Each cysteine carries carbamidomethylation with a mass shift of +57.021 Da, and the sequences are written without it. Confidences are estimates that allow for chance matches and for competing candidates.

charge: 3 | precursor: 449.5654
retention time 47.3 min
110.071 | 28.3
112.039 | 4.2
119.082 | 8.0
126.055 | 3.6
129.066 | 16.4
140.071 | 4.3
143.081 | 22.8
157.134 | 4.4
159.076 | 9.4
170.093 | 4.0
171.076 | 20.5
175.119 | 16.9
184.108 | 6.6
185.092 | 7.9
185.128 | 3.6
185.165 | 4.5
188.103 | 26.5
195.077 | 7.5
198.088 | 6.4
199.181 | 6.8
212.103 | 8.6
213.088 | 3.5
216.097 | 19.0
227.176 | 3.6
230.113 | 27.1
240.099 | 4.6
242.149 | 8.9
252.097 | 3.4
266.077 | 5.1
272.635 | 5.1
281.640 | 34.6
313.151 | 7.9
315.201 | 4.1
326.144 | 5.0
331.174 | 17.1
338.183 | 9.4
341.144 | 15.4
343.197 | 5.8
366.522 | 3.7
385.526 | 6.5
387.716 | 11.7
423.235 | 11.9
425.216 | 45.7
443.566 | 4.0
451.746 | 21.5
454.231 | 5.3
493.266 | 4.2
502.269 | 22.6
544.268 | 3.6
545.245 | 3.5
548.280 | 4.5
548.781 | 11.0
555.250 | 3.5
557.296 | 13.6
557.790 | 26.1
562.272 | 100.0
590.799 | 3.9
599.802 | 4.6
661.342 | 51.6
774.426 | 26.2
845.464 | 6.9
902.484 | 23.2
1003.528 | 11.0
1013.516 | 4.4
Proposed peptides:
1. NTQTGALVHSYR	high
Formula: C57H91N19O19
Calculated mass: 1345.6739 Da
Precursor mass error: +0.4 ppm
Bond coverage: 10 of 11
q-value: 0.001
Source protein: F-box-like/WD repeat-containing protein TBL1XR1 (Tbl1xr1, Q8BHJ5)
Location: 470-481
Observed mass: 1345.674 Da
Termini: one end was not made by the enzyme
Residues whose order the peaks leave open: N1-T2
Ion assignments: 110.07 H immonium | 129.07 internal GA | 157.13 internal AL-CO | 159.08 internal TG | 175.12 y1+ | 185.13 internal AL | 188.10 a2+ | 198.09 b2-H2O+ | 212.10 internal TQ-H2O | 216.10 b2+ | 230.11 internal TQ | 242.15 internal GAL | 272.64 y4-H2O++ | 281.64 y4++ | 326.14 b3-H2O+ | 331.17 y5++ | 338.18 y2+ | 343.20 internal TGAL | 387.72 y6++ | 423.24 y7++ | 425.22 y3+ | 443.57 p-H2O+++ | 451.75 y8++ | 493.27 y9-H2O++ | 502.27 y9++ | 544.27 y4-H2O+ | 545.25 y4-NH3+ | 555.25 b6-H2O+ | 557.30 y10-H2O++ | 557.79 y10-NH3++ | 562.27 y4+ | 661.34 y5+ | 774.43 y6+ | 845.46 y7+ | 902.48 y8+ | 1003.53 y9+

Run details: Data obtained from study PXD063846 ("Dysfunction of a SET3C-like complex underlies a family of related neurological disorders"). This one is from Mus musculus. The peptides result from digestion with trypsin. MS/MS fragmentation: HCD.